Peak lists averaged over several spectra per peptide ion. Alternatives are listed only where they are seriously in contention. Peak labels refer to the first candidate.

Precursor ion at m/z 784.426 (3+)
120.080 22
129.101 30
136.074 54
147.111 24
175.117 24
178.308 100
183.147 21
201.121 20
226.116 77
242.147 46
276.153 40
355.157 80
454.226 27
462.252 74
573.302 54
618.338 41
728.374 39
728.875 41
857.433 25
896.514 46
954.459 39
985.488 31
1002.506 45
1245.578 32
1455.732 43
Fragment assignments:
147.111	y1+
276.153	y2+
462.252	y4+
618.338	y6+
1002.506	y9+
1455.732	y13+
728.374	y13++
242.147	b2+
573.302	b5+
896.514	b8+
129.101	y1-H2O+
857.433	y8-NH3+
985.488	y9-NH3+
226.116	int(PQ)
355.157	int(PQE)
454.226	int(PQEV)
728.875	y13++ M+1
Top hit: LQLAM[Oxidation]PLLPQEVQQQGVSVEK
Reliability: 0.90
Alternative assignments: -
Modifications: oxidation on M5
Monoisotopic mass: 2350.2566 Da
Order not shown by the fragments: L1-Q2, L3-M5, P6-L8, P9-V12, G16-V17, S18-V19

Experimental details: Source organism: Escherichia coli. Ion dissociation was performed by HCD.